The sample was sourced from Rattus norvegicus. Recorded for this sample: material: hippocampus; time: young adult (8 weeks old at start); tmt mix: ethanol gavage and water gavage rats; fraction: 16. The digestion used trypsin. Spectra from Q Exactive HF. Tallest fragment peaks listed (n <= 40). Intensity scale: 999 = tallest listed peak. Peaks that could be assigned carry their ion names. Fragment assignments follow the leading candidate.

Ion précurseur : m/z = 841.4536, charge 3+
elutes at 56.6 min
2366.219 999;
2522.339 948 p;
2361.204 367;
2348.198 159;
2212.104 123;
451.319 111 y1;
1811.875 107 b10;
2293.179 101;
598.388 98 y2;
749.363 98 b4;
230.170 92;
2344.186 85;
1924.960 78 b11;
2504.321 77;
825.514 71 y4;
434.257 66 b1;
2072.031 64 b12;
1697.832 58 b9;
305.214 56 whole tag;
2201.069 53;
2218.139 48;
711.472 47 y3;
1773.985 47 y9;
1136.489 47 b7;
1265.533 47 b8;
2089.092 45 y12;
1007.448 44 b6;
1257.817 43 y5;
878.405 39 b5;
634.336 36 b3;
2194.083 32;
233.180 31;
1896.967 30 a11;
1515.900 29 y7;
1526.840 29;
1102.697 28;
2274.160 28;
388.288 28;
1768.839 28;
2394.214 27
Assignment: (tmtpro)-EAEDEEEEK(tmtpro)NLFK(tmtpro)
P(correct): 99%
PTMs: a TMTpro tag on the N-terminus, a TMTpro tag on K9 and a TMTpro tag on K13
Theoretical neutral mass: 2521.3369 Da
Bonds covered: 11 of 12
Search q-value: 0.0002
Protein: Translational activator of cytochrome c oxidase 1 (Taco1, B2RYT9)
Precursor neutral mass: 2521.339 Da
Order not fixed by the main ion series: A2-E3